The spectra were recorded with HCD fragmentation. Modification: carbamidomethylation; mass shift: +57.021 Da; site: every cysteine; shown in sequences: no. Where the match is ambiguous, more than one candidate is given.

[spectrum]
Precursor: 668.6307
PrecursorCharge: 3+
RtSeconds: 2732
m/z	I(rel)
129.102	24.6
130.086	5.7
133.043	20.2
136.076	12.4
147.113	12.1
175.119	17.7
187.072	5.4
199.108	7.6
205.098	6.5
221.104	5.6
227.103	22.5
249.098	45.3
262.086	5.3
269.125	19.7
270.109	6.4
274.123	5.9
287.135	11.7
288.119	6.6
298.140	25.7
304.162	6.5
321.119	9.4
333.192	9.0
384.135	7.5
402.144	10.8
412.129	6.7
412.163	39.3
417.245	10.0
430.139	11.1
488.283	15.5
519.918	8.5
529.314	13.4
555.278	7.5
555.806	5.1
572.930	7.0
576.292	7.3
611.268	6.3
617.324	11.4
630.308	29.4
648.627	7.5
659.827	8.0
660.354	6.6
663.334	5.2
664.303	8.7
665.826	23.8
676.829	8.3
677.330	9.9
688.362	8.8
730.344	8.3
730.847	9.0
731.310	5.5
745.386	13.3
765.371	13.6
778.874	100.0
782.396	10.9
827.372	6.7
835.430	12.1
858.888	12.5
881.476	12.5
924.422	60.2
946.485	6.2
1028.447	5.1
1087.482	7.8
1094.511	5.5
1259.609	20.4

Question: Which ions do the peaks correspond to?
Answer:
y1 +W 205.098
y2 +K 333.192
y4 +PV 529.314
y7 +ECK 946.485
y10 +PTD 1259.609
y10^2 630.308
y11^2 +A 665.826
y12^2 +E 730.344
y13^2 +P 778.874
y14^2 +C 858.888
y14^3 572.930
b2 +EG 187.072
b3 +T 288.119
b3-H2O 270.109
b4-H2O 430.139
int(PEA) 298.140
int(PEAPTD) 611.268
C(cam) immonium 133.043
y12^2 iso1 730.847

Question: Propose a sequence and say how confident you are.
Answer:
1. EGTCPEAPTDECKPVKW, probability 99%